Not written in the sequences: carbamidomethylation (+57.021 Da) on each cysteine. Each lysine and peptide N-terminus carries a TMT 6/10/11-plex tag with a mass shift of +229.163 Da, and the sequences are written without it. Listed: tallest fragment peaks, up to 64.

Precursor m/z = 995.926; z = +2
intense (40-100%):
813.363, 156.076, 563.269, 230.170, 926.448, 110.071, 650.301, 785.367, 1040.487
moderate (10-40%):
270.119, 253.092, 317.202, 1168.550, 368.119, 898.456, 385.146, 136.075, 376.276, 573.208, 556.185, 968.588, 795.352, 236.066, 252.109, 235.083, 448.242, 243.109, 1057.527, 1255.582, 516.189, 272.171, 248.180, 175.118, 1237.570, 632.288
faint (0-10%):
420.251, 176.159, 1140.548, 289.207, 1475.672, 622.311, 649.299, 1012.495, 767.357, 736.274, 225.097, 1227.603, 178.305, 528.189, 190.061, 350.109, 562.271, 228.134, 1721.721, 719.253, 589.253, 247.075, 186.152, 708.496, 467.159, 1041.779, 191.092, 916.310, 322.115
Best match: SMDSYLNQSYGMDNH (prob. 99%)
Elemental formula: C80[13C]4H124N21[15N]O30S2
Calculated monoisotopic mass: 1989.8400 Da
Share of listed intensity explained: 81%
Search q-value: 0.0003
Neutral mass: 1989.837 Da
Peptide ends: one end was not made by the enzyme
Residues whose order the peaks leave open: none
What each peak is: 110.07 [immonium H], 136.08 [immonium Y], 156.08 [y1], 228.13 [LN internal], 230.17 [whole tag], 243.11 [NQ internal], 247.08 [MD internal], 252.11 [y2-H2O], 253.09 [y2-NH3], 270.12 [y2], 289.21 [a1], 317.20 [b1], 368.12 [y3-NH3], 385.15 [y3], 420.25 [a2], 448.24 [b2], 467.16 [YGMD internal], 516.19 [y4], 556.19 [y5-NH3], 563.27 [b3], 573.21 [y5], 632.29 [b4-H2O], 650.30 [b4], 736.27 [y6], 785.37 [a5], 795.35 [b5-H2O], 813.36 [b5], 898.46 [a6], 926.45 [b6], 1012.50 [a7], 1040.49 [b7], 1140.55 [a8], 1168.55 [b8], 1237.57 [b9-H2O], 1255.58 [b9], 1475.67 [b11], 1721.72 [b13]

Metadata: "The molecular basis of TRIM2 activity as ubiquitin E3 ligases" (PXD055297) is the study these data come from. The study's record names Homo sapiens and Mus musculus. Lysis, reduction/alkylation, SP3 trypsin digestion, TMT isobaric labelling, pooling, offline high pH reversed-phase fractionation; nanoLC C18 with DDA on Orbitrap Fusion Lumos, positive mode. Sample details: method: TMT isobaric labelling, high pH reversed-phase fractionation, nanoLC-MS/MS DDA; fraction: fraction 10. Proteins were cut into peptides with trypsin. Tandem mass spectra were obtained by HCD.